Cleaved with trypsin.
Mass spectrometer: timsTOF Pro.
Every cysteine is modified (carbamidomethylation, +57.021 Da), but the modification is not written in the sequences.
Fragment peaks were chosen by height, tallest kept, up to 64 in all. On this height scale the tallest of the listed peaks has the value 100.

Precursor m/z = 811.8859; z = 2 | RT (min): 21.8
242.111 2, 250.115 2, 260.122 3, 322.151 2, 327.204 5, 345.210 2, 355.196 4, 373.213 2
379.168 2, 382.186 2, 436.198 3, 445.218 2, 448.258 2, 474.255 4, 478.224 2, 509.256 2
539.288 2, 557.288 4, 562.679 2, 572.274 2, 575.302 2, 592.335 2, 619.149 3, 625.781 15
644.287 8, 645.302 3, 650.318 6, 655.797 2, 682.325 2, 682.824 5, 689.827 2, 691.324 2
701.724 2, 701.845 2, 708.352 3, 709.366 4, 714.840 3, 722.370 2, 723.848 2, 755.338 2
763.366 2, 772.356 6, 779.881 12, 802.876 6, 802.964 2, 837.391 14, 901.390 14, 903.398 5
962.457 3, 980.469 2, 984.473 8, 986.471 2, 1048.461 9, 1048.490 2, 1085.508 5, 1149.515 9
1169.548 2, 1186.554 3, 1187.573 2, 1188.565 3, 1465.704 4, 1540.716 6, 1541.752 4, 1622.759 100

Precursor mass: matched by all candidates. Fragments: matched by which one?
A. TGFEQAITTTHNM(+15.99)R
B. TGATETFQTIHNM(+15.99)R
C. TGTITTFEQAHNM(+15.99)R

TGTITTFEQAHNM(+15.99)R, option C. Matched b and y ions per candidate: 4 for A, 3 for B and 15 for C.

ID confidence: 0.99
Annotation: precursor+ = 1622.759, y10++ = 625.781, y7+ = 901.390, y7-CH4SO+ = 837.391, precursor-CH4SO++ = 779.881, y8+ = 1048.461, y9+ = 1149.515, y5+ = 644.287, y6+ = 772.356, precursor-H2O++ = 802.876, y9-CH4SO+ = 1085.508, b6-H2O+ = 557.288, b5+ = 474.255, b4-H2O+ = 355.196, y6-CH4SO+ = 708.352, y3+ = 436.198, b9-NH3+ = 962.457, b3+ = 260.122, y10-CH4SO+ = 1186.554, y2+ = 322.151, y4-CH4SO+ = 509.256, a4+ = 345.210, y6-NH3+ = 755.338, b3-H2O+ = 242.111, y12-H2O++ = 723.848, b11+ = 1187.573, b6+ = 575.302, b11-H2O+ = 1169.548, y11++ = 682.325, b7+ = 722.370, b4+ = 373.213